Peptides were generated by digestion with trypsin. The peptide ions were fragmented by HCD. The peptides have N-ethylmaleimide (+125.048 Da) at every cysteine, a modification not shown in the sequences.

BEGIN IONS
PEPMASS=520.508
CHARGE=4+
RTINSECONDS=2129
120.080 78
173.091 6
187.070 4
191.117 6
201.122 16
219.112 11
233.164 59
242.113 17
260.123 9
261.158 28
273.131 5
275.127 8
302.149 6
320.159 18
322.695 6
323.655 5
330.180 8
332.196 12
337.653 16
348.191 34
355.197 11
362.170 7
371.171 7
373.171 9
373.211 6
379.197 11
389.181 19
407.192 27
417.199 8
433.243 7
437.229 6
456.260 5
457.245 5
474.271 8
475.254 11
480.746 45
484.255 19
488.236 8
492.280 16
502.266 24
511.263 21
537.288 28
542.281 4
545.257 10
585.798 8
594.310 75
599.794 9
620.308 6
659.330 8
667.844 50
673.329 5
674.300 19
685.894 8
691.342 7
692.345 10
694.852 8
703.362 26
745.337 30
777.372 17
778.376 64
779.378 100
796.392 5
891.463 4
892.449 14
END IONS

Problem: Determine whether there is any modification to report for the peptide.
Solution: The answer is no.

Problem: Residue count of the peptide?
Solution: 19 residues long.

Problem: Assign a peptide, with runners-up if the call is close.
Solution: HHAAAGEAFNISNDEAIRR (prob. 99%)

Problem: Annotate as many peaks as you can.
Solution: 120.080: immonium F | 594.310: y10^2 | 667.844: y11^2 | 480.746: y8^2 | 745.337: b8 | 537.288: y9^2 | 703.362: y12^2 | 674.300: b7 | 337.653: b7^2 | 545.257: b6 | 373.171: b8^2 | 417.199: b4 | 488.236: b5 | 585.798: y10-NH3^2 | 659.330: y11-NH3^2 | 275.127: b2 | 694.852: y12-NH3^2 | 322.695: y5^2 | 437.229: y7^2 | 796.392: y14^2 | 273.131: b6^2